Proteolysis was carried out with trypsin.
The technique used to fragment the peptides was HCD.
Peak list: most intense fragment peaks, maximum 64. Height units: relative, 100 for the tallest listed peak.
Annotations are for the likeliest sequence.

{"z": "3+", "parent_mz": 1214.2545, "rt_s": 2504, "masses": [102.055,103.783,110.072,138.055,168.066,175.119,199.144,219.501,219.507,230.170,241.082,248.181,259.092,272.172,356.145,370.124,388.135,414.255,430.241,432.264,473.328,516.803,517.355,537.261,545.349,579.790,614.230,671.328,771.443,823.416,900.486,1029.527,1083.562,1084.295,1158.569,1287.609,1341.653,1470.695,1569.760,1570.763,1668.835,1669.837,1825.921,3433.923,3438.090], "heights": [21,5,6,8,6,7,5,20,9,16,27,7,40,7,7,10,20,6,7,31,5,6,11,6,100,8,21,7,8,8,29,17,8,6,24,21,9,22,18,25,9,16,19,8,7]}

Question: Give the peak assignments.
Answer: 102.055: E immonium, 110.072: H immonium, 175.119: y1, 199.144: internal-VV, 230.170: tag ion, 241.082: internal-EE-H2O, 259.092: internal-EE, 272.172: y2, 356.145: internal-PEE, 370.124: internal-EEE-H2O, 388.135: internal-EEE, 414.255: b2-H2O, 430.241: y4, 432.264: b2, 517.355: a3, 545.349: b3, 614.230: internal-PEEEE, 671.328: y11++, 771.443: b5, 823.416: y7, 900.486: b6, 1029.527: b7, 1083.562: y9, 1158.569: b8, 1287.609: b9, 1341.653: y11, 1470.695: y12, 1569.760: y13, 1570.763: y13 iso1, 1668.835: y14, 1669.837: y14 iso1

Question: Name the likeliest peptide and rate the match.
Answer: (+229.16)-TTIPEEEEEEEEAAGVVVEEELFHQQGTPR (99%)

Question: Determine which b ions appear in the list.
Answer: b2, b3, b5, b6, b7, b8 and b9.

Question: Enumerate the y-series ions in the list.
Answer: y1, y2, y4, y7, y9, y11, y12, y13 and y14.